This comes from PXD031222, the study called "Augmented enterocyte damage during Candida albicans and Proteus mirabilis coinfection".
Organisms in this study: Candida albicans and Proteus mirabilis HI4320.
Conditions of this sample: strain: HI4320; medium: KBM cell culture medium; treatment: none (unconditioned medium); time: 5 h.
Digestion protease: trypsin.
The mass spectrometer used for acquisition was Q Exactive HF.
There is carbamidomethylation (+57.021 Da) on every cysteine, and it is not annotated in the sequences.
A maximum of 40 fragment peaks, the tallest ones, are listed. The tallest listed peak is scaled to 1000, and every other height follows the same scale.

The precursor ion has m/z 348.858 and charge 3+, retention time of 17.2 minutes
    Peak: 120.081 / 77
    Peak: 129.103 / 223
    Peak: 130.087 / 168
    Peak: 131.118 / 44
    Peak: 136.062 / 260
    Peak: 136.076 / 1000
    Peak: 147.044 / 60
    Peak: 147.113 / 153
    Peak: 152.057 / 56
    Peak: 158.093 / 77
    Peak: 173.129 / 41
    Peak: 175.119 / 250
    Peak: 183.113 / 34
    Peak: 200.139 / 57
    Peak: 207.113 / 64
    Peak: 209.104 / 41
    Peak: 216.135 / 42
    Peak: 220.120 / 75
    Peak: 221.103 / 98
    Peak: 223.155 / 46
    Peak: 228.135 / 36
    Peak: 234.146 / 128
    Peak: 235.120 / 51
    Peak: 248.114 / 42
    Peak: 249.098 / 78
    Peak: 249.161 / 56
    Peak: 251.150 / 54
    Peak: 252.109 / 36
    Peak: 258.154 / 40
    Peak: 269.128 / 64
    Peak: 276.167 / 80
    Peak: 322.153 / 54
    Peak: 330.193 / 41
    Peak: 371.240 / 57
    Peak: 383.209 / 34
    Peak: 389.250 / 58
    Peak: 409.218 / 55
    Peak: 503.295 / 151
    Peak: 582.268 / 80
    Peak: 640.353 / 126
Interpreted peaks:
y(1): 175.119
y(2): 276.167
y(3): 389.250
y(4): 503.295
y(5): 640.353
y(1)-17: 158.093
y(2)-18: 258.154
y(3)-18: 371.240
a(2): 249.161
int. NI-28: 200.139
int. NI: 228.135
int. HN: 252.109
immonium Y: 136.076
Likeliest peptide: YLQHNITR [almost certain]
Modified residues: none
Cleavages seen: 5 of 7
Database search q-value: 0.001
From protein: UPF0597 protein PMI0145 (PMI0145, B4EU83)
Protein positions: 42-49
Observed mass: 1043.552 Da
Order taken from the database: Y1-Q3